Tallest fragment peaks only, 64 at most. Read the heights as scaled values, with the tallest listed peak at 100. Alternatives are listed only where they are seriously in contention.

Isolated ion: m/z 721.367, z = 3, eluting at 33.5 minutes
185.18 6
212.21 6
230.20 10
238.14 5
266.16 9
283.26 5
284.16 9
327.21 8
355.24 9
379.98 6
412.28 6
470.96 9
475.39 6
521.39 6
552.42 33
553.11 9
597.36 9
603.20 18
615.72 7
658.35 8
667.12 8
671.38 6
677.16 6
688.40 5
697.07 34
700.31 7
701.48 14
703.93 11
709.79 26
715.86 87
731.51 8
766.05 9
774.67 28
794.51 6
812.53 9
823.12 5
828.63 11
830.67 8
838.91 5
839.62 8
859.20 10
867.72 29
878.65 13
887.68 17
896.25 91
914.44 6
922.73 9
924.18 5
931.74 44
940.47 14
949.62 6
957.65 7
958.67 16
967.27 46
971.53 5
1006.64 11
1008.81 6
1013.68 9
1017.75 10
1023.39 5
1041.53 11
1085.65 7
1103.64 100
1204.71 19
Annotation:
- b2-H2O, 212.21
- b2, 230.20
- y4++, 238.14
- b3-H2O, 283.26
- b3-NH3, 284.16
- b4-NH3, 355.24
- b5-NH3, 412.28
- b10-H2O++, 470.96
- b11-H2O++, 521.39
- y10++, 552.42
- b7-H2O, 597.36
- y11++ or y5, 603.20
- y12++, 667.12
- a8, 688.40
- y6, 731.51
- y14++, 774.67
- b9-H2O, 812.53
- y15++, 838.91
- y16++, 867.72
- y7, 878.65
- y17++, 896.25
- y18-H2O++, 922.73
- y18++, 931.74
- b10-H2O, 940.47
- y8, 949.62
- y19++, 967.27
- y9, 1006.64
- y20++, 1017.75
- b11-H2O, 1041.53
- y10-H2O, 1085.65
- y10, 1103.64
- y11, 1204.71
Call: QTAAGGETNQTPGAFKQAKEK
Match confidence: 0.99
PTMs: none
Elemental formula: C91H148N28O33
Intensity explained: 61%
Order not fixed by the main ion series: T8-N9, K16-Q17, A18-K21

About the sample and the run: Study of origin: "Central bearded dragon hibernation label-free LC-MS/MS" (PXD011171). Organism(s): Pogona vitticeps. The protease here was trypsin. The spectra were recorded on Orbitrap Fusion Lumos. MS2 resolution: low (0.5 m/z tolerance).